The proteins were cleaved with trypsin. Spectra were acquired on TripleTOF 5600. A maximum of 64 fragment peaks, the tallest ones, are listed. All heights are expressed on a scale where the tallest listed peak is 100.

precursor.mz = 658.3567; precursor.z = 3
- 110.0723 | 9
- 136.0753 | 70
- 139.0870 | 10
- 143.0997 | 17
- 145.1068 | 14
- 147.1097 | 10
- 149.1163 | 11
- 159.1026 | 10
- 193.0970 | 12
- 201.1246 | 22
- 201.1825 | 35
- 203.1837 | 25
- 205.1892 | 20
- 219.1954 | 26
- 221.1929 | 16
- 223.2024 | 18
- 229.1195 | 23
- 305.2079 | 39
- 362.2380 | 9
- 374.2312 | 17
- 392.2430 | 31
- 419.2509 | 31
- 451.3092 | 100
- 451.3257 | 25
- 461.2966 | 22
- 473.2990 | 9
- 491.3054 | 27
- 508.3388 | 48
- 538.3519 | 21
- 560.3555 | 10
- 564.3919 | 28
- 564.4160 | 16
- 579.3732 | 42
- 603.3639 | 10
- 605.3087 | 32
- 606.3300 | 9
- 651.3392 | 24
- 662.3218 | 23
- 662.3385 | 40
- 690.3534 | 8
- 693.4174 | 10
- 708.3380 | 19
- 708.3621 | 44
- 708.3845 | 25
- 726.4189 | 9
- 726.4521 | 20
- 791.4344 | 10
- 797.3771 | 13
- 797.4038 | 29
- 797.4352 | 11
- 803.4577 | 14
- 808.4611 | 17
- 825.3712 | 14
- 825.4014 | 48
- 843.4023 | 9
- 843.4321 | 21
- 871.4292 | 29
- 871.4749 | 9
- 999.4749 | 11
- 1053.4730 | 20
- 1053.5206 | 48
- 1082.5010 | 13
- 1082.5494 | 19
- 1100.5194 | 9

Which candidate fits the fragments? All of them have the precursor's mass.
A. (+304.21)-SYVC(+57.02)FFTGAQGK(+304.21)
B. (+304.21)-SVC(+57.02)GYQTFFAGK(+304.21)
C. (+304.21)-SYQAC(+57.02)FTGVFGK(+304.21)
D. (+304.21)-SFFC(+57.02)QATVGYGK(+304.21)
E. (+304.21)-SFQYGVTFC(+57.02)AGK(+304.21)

B, that is, (+304.21)-SVC(+57.02)GYQTFFAGK(+304.21). Count of matched b and y ions: 3 for A, 11 for B, 3 for C, 3 for D and 4 for E.

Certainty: probable
Fragment annotation: 136.0753 is immonium Y; 508.3388 is y2; 708.3621 is b4; 579.3732 is y3; 392.2430 is b1; 871.4292 is b5; 491.3054 is b2; 451.3257 is y1; 651.3392 is b3; 843.4321 is a5; 726.4521 is y4; 999.4749 is b6; 473.2990 is b2-H2O; 1100.5194 is b7; 690.3534 is b4-H2O